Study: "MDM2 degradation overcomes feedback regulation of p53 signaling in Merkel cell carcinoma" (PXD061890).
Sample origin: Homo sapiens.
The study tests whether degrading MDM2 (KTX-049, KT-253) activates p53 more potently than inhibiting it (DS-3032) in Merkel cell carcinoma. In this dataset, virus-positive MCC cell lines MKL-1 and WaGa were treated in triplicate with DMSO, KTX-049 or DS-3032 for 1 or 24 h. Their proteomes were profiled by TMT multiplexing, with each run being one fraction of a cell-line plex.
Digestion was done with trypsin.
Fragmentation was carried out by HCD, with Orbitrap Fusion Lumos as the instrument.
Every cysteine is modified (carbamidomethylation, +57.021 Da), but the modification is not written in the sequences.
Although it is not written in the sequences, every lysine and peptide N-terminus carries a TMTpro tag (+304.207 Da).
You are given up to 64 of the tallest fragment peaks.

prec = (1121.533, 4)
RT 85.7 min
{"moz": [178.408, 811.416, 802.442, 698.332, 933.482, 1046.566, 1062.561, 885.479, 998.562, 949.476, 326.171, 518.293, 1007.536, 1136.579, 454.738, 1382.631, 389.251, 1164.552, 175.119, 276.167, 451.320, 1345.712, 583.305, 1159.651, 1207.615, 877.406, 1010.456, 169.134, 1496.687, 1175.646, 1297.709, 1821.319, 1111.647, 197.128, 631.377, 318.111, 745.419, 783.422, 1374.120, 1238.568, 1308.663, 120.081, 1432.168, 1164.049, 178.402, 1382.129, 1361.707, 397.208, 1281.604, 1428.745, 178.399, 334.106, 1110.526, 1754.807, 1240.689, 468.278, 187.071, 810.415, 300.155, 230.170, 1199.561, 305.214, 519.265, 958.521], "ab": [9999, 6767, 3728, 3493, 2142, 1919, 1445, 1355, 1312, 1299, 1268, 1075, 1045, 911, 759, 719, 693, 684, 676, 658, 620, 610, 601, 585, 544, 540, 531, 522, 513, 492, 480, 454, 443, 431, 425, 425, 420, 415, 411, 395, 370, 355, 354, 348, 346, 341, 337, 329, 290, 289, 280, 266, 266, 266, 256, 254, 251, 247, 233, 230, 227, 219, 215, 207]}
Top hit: YDDIPVEATGNNCPPHIESFSDVEM[Oxidation]GEIIMGNIELTR (highly likely, 90%); else YDDIPVEATGNNCPPHIESFSDVEMGEIIM[Oxidation]GNIELTR (less likely, 5%)
Modified residues: oxidation on M25
Monoisotopic mass: 4482.0990 Da
Share of listed intensity explained: 57%
Bonds covered: 21 of 36
Protein: ATP-dependent RNA helicase DDX3X (DDX3X, O00571)
Location: 163-199
Protein's organism: Homo sapiens
Measured neutral mass: 4482.103 Da
Explained peaks (top candidate):
b4	811.416
y7	802.442
b3	698.332
y8	933.482
y9	1046.566
internal DIP	326.171
y4	518.293
b6	1007.536
b7	1136.579
b22(2+)+i	1382.631
y3	389.251
b18(2+)+i	1164.552
y1	175.119
y2	276.167
y12	1345.712
b2	583.305
y10	1159.651
b8	1207.615
internal PV-CO	169.134
internal PV	197.128
y5	631.377
y6	745.419
a4	783.422
b9	1308.663
F immonium	120.081
b18(2+)	1164.049
b22(2+)	1382.129
internal PVEA	397.208
y13-CH4SO	1428.745
internal EM[Oxidation]G	334.106
b1	468.278
internal GE	187.071
internal VEA	300.155
whole tag	305.214